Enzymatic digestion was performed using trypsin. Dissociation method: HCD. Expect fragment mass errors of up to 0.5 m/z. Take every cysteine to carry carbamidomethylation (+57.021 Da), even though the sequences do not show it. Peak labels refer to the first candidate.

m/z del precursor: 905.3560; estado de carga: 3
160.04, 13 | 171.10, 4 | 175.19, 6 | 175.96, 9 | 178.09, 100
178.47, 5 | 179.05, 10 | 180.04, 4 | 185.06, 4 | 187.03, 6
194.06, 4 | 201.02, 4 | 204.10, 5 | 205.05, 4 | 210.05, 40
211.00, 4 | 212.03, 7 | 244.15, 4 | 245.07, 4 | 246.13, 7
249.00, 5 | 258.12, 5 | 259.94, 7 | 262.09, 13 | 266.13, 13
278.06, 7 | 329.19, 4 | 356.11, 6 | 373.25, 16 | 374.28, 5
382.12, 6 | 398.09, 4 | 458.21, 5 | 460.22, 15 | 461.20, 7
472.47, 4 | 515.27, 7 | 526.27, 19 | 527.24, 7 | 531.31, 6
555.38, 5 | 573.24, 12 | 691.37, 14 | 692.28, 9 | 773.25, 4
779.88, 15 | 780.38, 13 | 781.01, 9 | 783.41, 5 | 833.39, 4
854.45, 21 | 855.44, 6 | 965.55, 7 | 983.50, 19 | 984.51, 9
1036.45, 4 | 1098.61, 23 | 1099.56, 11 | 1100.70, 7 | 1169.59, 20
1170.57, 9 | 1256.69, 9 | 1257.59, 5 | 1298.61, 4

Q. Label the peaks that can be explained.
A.
  175.19 y(1)
  373.25 y(3)
  460.22 y(4)
  531.31 y(5)
  691.37 y(6)
  1098.61 y(9)
  1256.69 y(11)
  266.13 b(2)
  526.27 b(4)
  783.41 b(6)
  1298.61 b(11)
  854.45 y(7) or b(7)
  983.50 y(8) or b(8)
  1169.59 y(10) or b(10)
  374.28 y(3)+i
  527.24 b(4)+i
  1099.56 y(9)+i
  1257.59 y(11)+i

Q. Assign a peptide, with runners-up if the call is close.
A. HQPYPCAEDAECSADEYCASPTR (0.99)

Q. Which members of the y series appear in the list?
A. y1, y3, y4, y5, y6, y9 and y11.

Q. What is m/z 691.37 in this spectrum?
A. m/z 691.37 corresponds to y(6), i.e. the last 6 residues (CASPTR), charge 1+.